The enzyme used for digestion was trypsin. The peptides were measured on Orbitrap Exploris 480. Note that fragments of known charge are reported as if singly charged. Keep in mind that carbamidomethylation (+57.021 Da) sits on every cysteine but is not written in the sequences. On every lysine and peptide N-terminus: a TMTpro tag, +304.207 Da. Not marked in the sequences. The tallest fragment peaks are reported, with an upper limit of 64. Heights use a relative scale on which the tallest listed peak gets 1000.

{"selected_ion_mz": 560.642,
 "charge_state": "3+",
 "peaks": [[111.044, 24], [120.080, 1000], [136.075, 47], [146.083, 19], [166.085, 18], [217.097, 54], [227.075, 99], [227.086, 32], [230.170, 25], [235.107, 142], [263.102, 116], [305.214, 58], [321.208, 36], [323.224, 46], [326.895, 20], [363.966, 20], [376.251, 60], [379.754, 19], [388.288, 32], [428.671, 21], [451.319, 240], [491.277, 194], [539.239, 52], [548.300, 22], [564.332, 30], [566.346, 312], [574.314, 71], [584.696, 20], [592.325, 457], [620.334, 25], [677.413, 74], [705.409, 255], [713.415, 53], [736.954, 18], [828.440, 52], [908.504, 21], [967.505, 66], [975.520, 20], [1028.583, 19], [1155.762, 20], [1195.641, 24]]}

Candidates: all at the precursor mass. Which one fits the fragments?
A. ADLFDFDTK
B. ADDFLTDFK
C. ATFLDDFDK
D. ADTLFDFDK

D: ADTLFDFDK.

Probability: 99%
What each peak is: Imm-F = 120.08, internal FD-CO = 235.11, internal FD = 263.10, whole tag = 305.21, b1 = 376.25, y1 = 451.32, b2 = 491.28, a3 = 564.33, y2 = 566.35, b3-H2O = 574.31, b3 = 592.33, a4 = 677.41, b4 = 705.41, y3 = 713.42, y4 = 828.44, b6 = 967.51